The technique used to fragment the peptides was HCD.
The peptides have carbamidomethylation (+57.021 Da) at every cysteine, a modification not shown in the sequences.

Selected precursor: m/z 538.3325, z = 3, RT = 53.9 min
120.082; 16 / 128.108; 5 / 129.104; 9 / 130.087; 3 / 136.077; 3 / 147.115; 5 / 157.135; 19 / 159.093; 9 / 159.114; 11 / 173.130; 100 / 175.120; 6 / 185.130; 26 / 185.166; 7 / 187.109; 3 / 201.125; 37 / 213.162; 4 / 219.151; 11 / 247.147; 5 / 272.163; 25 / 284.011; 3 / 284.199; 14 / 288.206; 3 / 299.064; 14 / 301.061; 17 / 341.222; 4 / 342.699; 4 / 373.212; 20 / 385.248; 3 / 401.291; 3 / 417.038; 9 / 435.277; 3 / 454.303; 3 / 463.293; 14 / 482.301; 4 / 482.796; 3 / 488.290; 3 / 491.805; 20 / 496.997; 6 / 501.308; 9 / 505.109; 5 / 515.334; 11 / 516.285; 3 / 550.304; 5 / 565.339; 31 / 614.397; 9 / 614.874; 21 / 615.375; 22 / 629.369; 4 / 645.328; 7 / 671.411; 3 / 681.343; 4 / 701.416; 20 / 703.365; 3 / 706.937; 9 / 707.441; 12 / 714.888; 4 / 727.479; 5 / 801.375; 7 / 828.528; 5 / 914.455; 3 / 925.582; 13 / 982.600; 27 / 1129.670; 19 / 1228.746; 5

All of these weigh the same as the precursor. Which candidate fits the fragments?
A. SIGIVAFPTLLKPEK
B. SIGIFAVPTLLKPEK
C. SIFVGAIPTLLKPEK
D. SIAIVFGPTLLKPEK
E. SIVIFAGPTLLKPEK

Answer: D (SIAIVFGPTLLKPEK). Ion matches (b and y): 11 for A, 11 for B, 11 for C, 20 for D and 13 for E.

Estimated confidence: confident
Peaks accounted for:
120.082: F immonium
129.104: y1-H2O
130.087: y1-NH3
147.115: y1
157.135: int IA-CO
173.130: a2
185.130: int IA
185.166: int IV-CO
187.109: y3(2+)
201.125: b2
213.162: int IV
219.151: int VF-CO
247.147: int VF
272.163: b3
284.199: int AIV
373.212: y3
385.248: b4
463.293: y8(2+)
482.796: y9-H2O(2+)
491.805: y9(2+)
501.308: y4
565.339: y10(2+)
614.397: y5
614.874: y11(2+)
615.375: y11(2+) isotope
671.411: y12(2+)
706.937: y13(2+)
707.441: y13(2+) isotope
727.479: y6
828.528: y7
925.582: y8
982.600: y9
1129.670: y10
1228.746: y11